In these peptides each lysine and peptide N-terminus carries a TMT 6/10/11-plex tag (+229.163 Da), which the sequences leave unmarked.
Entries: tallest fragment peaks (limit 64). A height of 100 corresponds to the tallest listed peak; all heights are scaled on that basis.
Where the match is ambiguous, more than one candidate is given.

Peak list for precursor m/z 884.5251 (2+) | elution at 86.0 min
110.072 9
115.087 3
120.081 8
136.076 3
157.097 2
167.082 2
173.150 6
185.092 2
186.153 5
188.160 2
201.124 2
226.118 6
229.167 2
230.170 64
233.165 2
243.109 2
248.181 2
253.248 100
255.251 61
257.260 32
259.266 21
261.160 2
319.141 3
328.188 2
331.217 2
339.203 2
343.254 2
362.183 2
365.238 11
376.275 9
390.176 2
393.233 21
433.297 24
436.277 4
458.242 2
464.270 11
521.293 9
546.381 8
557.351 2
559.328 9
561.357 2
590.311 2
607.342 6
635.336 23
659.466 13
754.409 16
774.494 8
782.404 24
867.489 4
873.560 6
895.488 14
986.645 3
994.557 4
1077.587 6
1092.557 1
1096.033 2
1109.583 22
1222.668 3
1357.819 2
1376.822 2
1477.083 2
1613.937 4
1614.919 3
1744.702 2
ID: YAGNFIVDLLGK
Conf.: 99%
Calculated mass: 1767.0337 Da
Precursor error: +1.1 ppm
Intensity explained: 52%
Bonds covered: 11 of 11
Measured neutral mass: 1767.036 Da
Order not fixed by the main ion series: none
Fragment matches: {"120.081": "imm(F)", "136.076": "imm(Y)", "230.170": "tag ion", "243.109": "internal AGN", "319.141": "internal GNF", "328.188": "internal IVD", "365.238": "a1", "376.275": "y1", "390.176": "internal AGNF", "393.233": "b1", "433.297": "y2", "436.277": "a2", "464.270": "b2", "521.293": "b3", "546.381": "y3", "607.342": "a4", "635.336": "b4", "659.466": "y4", "754.409": "a5", "774.494": "y5", "782.404": "b5", "867.489": "a6", "873.560": "y6", "895.488": "b6", "986.645": "y7", "994.557": "b7", "1092.557": "b8-NH3", "1109.583": "b8", "1222.668": "b9"}

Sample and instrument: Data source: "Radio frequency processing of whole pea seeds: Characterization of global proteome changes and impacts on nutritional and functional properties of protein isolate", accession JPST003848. The sample analysed here came from Lathyrus oleraceus subsp. oleraceus. Conditions of this sample: material: seed protein isolate. The proteins underwent trypsin digestion. Recorded on Q Exactive.